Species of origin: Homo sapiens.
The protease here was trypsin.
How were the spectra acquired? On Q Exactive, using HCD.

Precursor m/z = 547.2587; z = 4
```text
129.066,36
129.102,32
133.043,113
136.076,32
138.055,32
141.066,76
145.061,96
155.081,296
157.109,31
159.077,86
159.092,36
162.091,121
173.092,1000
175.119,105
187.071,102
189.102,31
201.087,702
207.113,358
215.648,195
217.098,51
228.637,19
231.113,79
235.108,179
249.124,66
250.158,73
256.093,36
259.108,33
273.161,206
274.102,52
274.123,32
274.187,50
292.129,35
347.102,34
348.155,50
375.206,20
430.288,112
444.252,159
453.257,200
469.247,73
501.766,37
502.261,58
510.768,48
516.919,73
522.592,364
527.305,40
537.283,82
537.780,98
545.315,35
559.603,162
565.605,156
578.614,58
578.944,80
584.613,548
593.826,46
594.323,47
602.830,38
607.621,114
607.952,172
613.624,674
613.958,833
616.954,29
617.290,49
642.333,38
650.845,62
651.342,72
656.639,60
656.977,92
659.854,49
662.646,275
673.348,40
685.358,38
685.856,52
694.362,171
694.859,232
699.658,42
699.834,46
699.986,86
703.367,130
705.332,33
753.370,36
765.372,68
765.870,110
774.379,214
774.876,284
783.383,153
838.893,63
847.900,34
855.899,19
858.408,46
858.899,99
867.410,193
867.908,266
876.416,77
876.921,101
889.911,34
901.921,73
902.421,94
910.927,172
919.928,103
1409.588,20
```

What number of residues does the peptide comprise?
19 amino acid residues.

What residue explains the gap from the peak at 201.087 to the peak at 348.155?
The residue mass of phenylalanine (F) is 147.068, which matches the gap of 147.068.

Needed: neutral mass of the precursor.
Subtract 1.00728 from the m/z and multiply the result by 4: 2185.006 Da.

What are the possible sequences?
1) AEFSGEC[Carbamidomethyl]SNLADRGFDRVR: confident

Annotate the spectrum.
133.043: C(cam) immonium, 145.061: int SG, 157.109: y1-H2O, 159.077: int GE-CO, 173.092: a2, 175.119: y1, 187.071: int GE, 201.087: b2, 207.113: int FS-CO, 215.648: y3++, 217.098: int FS-H2O, 235.108: int FS, 256.093: int SGE-H2O, 273.161: y4++, 274.102: int SGE, 274.187: y2, 292.129: int FSG, 347.102: int GEC[Carbamidomethyl], 348.155: b3, 375.206: y6++, 430.288: y3, 444.252: y7-H2O++, 453.257: y7++, 469.247: y12+++, 501.766: y8-H2O++, 502.261: y8-NH3++, 510.768: y8++, 522.592: y13+++, 527.305: y4-H2O, 537.283: y9-H2O++, 537.780: y9-NH3++, 545.315: y4, 565.605: y14+++, 584.613: y15+++, 593.826: y10-H2O++, 594.323: y10-NH3++, 602.830: y10++, 613.624: y16+++, 613.958: y16+++ isotope, 650.845: y11-H2O++, 651.342: y11-NH3++, 659.854: y11++, 662.646: y17+++, 694.362: y12-H2O++, 694.859: y12-NH3++, 703.367: y12++, 774.379: y13-H2O++, 774.876: y13-NH3++, 783.383: y13++, 838.893: y14-H2O++, 847.900: y14++, 867.410: y15-H2O++, 867.908: y15-NH3++, 876.416: y15++, 876.921: y15++ isotope, 910.927: y16-H2O++, 919.928: y16++

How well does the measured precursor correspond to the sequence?
Theory gives m/z 547.2565; the error is then +3.9 ppm.

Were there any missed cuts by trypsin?
Missed sites: 2, after R13 and R17.